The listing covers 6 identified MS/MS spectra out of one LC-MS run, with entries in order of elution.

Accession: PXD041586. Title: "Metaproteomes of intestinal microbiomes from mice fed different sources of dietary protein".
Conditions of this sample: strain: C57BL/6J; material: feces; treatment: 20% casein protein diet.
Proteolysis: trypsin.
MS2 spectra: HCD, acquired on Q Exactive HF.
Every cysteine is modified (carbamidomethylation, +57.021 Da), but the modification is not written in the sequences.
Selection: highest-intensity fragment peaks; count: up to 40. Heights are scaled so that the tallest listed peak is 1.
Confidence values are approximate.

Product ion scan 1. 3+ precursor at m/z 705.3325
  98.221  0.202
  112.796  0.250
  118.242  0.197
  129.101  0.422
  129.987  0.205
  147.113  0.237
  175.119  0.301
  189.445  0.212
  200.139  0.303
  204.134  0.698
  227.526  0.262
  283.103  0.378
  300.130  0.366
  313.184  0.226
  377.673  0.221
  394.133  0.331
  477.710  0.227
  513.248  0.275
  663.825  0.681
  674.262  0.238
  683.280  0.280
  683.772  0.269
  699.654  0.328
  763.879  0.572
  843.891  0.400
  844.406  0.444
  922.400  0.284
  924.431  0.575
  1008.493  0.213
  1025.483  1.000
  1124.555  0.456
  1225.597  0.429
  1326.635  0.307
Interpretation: QNGQCSLTTVTGYKQEDGK [99%]
Bond coverage: 10 of 18
Interpreted peaks: 129.101 is y1-H2O+ | 147.113 is y1+ | 204.134 is y2+ | 283.103 is b3-NH3+ | 300.130 is b3+ | 513.248 is y9++ | 663.825 is y12++ | 699.654 is prec-NH3+++ | 763.879 is y14++ | 843.891 is y15++ | 924.431 is y8+ | 1025.483 is y9+ | 1124.555 is y10+ | 1225.597 is y11+ | 1326.635 is y12+

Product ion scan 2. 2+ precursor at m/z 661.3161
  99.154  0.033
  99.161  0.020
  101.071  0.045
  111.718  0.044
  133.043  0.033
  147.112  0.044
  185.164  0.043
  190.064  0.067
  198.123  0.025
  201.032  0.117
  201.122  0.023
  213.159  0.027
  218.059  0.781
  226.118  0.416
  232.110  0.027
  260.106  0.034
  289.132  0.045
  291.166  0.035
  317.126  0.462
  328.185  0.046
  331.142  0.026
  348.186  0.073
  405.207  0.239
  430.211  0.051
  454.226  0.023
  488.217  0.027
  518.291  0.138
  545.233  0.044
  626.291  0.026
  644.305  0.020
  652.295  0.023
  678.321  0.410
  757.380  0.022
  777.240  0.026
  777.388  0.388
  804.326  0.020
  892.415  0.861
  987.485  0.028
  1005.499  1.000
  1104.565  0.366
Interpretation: GCVLDVCLGGGSK [99%]
Bond coverage: 10 of 12
Interpreted peaks: 133.043 is imm(C(cam)) | 147.112 is y1+ | 185.164 is internal VL-CO | 190.064 is a2+ | 213.159 is internal VL | 218.059 is b2+ | 232.110 is internal CV-CO | 260.106 is internal CV | 289.132 is a3+ | 291.166 is y3+ | 317.126 is b3+ | 328.185 is internal VLD | 331.142 is internal CLG | 348.186 is y4+ | 405.207 is y5+ | 430.211 is b4+ | 488.217 is internal CVLD | 518.291 is y6+ | 545.233 is b5+ | 626.291 is b6-H2O+ | 644.305 is b6+ | 678.321 is y7+ | 777.388 is y8+ | 892.415 is y9+ | 987.485 is y10-H2O+ | 1005.499 is y10+ | 1104.565 is y11+

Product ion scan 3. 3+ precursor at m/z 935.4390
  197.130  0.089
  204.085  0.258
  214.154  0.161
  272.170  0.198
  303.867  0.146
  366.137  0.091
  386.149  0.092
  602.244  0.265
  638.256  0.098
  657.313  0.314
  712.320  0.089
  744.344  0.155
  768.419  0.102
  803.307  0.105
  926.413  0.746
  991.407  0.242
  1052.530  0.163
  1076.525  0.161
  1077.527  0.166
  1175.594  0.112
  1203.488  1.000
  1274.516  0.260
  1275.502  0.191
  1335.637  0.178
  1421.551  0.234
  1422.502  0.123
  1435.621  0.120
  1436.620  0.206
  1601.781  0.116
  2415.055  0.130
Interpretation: QIVSGPSVTGGSITVM(+15.99)APDSCSPCQPR [90%]
Bond coverage: 8 of 26
Interpreted peaks: 214.154 is a2+ | 272.170 is y2+ | 386.149 is internal PCQ | 602.244 is y10++ | 657.313 is y5+ | 744.344 is y6+ | 768.419 is b8+ | 991.407 is y8+ | 1052.530 is b12-H2O+ | 1203.488 is y10+ | 1274.516 is y11+ | 1421.551 is y12+

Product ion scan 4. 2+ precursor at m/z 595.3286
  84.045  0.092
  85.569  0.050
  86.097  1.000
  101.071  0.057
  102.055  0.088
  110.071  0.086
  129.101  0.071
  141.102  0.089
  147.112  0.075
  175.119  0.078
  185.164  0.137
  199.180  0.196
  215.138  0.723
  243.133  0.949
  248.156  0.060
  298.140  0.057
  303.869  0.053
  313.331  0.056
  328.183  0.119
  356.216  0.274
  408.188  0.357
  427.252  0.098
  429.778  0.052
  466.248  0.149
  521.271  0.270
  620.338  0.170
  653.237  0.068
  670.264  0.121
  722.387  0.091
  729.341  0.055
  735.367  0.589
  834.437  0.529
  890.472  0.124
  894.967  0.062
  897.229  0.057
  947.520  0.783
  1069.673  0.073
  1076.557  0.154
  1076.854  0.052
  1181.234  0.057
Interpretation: IELVDVICTK [99%]
Bond coverage: 9 of 9
Interpreted peaks: 84.045 is imm(E-H2O) | 86.097 is imm(L/I) | 102.055 is imm(E) | 129.101 is y1-H2O+ | 147.112 is y1+ | 215.138 is a2+ | 243.133 is b2+ | 248.156 is y2+ | 328.183 is internal LVD | 356.216 is b3+ | 408.188 is y3+ | 427.252 is internal LVDV | 521.271 is y4+ | 620.338 is y5+ | 735.367 is y6+ | 834.437 is y7+ | 947.520 is y8+ | 1076.557 is y9+

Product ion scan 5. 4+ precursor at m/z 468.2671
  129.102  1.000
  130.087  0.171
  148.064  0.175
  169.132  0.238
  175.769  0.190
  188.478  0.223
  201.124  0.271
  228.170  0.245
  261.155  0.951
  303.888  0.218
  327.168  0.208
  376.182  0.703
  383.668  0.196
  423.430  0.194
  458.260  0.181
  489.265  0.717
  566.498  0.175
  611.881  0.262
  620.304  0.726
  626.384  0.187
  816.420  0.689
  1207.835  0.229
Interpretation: VKVNGVDTKLPVMLDGGK [90%]
Bond coverage: 7 of 17
Interpreted peaks: 129.102 is y1-H2O+ | 130.087 is y1-NH3+ | 228.170 is b2+ | 261.155 is y3+ | 376.182 is y4+ | 458.260 is y13+++ | 489.265 is y5+ | 620.304 is y6+ | 816.420 is y8+

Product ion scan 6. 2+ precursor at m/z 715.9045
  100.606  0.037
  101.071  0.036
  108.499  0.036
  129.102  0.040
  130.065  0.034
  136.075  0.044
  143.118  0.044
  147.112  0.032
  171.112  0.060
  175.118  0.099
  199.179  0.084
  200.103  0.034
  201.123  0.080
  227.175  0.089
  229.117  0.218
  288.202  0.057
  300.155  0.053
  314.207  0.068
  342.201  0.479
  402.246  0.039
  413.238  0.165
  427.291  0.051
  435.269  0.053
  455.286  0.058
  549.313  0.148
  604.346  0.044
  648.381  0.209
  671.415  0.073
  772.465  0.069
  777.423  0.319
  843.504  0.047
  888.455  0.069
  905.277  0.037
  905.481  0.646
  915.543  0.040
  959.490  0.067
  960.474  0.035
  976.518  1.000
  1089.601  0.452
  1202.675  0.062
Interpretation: LDILAQEVNFLR [99%]
Bond coverage: 10 of 11
Interpreted peaks: 101.071 is imm(Q) | 175.118 is y1+ | 199.179 is internal IL-CO | 200.103 is internal AQ | 201.123 is a2+ | 227.175 is internal IL | 229.117 is b2+ | 288.202 is y2+ | 314.207 is a3+ | 342.201 is b3+ | 413.238 is internal DILA | 427.291 is a4+ | 435.269 is y3+ | 455.286 is b4+ | 549.313 is y4+ | 648.381 is y5+ | 777.423 is y6+ | 888.455 is y7-NH3+ | 905.481 is y7+ | 959.490 is y8-NH3+ | 976.518 is y8+ | 1089.601 is y9+ | 1202.675 is y10+
Probably co-isolated: AVLDVAETGTEAAAATGVIGGIR/3 at m/z 714.72, with 171.112 is b2+ | 402.246 is y4+ | 671.415 is y7+ | 772.465 is y8+ | 843.504 is y9+